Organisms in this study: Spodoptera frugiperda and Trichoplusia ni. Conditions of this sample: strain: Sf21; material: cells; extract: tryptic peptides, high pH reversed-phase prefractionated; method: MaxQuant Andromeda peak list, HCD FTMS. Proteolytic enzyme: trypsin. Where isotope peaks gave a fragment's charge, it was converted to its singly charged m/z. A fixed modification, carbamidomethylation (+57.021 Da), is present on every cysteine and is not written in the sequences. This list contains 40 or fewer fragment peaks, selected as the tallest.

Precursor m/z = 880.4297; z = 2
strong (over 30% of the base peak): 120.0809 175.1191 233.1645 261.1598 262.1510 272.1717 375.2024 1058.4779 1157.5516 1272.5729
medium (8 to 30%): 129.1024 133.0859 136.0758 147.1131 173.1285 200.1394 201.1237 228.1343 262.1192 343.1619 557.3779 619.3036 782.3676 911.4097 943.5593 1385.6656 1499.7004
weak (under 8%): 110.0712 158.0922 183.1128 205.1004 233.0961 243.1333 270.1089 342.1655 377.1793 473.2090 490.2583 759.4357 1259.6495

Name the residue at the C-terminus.
Arginine (R)

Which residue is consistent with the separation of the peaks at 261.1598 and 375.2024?
A difference of 114.0426 is observed; it matches asparagine (N), residue mass 114.0429.

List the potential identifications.
LFNLDVFEYELDSR, secure

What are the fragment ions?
{"y2": 262.1510, "y8": 1058.4779, "y10": 1272.5729, "imm F": 120.0809, "a2": 233.1645, "b2": 261.1598, "b3": 375.2024, "y1": 175.1191, "y9": 1157.5516, "int NL": 228.1343, "y6": 782.3676, "y7": 911.4097, "int NL-28": 200.1394, "int FN": 262.1192, "y12": 1499.7004, "int NLD": 343.1619, "imm Y": 136.0758, "y11": 1385.6656, "y5": 619.3036, "y3": 377.1793, "y4": 490.2583, "int EL": 243.1333, "y1-17": 158.0922}

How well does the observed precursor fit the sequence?
The error is -0.9 ppm, given a calculated m/z of 880.4305.

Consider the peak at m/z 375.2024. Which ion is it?
m/z 375.2024 is identified as b3, representing the first 3 residues (LFN), charge 1+.